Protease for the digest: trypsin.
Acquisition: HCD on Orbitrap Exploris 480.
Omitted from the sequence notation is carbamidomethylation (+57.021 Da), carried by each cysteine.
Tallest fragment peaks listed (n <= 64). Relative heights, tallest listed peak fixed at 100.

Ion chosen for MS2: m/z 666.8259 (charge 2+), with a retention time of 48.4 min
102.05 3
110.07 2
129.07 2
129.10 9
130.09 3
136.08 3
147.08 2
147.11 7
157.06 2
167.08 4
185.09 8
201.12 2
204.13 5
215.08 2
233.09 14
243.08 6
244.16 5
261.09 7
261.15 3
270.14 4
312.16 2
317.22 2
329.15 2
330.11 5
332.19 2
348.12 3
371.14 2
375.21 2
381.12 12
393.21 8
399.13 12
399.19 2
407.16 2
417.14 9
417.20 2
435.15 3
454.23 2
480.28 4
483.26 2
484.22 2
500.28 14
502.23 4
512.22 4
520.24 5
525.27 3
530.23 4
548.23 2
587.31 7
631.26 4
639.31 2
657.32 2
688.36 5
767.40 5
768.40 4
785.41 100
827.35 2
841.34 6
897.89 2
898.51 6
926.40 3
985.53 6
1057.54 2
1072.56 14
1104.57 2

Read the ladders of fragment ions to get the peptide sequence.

Given a precursor m/z of 666.8259 and a charge of 2+, the neutral mass equals 1331.637 Da.

y ions, from the C-terminus, starting at water plus a proton (19.018):
y1 147.11: +128.09 = K
y2 261.15: +114.04 = N
y3 332.19: +71.04 = A
y5 500.28: +168.09 = possibly A + P (order not shown)
y6 587.31: +87.03 = S
y7 688.36: +101.05 = T
y8 785.41: +97.05 = P
y10 985.53: +200.12 = possibly L/I + S, or T + V (order not shown)
y11 1072.56: +87.03 = S
The gap from the last y ion to the whole peptide (MH+) is 260.08, which corresponds to possibly E + M (order not shown)

Series: b; read from: N-terminus; start: a proton (1.007):
b2 261.09: +260.08 = possibly E + M (order not shown)
b3 348.12: +87.03 = S
b4 435.15: +87.03 = S
b5 548.23: +113.08 = L/I

These singly charged ions give only part of the sequence: [260.08 Da]SSLPTS[168.09 Da]ANK. Any L could be I.

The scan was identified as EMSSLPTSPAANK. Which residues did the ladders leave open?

EM accounts for the 260.08 gap (calc. 260.083).
PA accounts for the 168.09 gap (calc. 168.090).
Its calculated mass is 1331.639 Da, and the precursor gives 1331.637.

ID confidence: almost certain, 99%
Interpreted peaks:
m/z 102.05: a1
m/z 129.10: y1-H2O
m/z 130.09: y1-NH3
m/z 147.11: y1
m/z 167.08: int. SP-H2O
m/z 185.09: int. SP
m/z 201.12: int. SL
m/z 233.09: a2
m/z 243.08: b2-H2O
m/z 261.09: b2
m/z 261.15: y2
m/z 330.11: b3-H2O
m/z 332.19: y3
m/z 348.12: b3
m/z 393.21: y8^2
m/z 407.16: a4
m/z 417.14: b4-H2O
m/z 435.15: b4
m/z 454.23: int. PTSPA
m/z 483.26: y5-NH3
m/z 500.28: y5
m/z 520.24: a5
m/z 525.27: int. PTSPAA
m/z 530.23: b5-H2O
m/z 548.23: b5
m/z 587.31: y6
m/z 688.36: y7
m/z 767.40: y8-H2O
m/z 785.41: y8
m/z 985.53: y10
m/z 1072.56: y11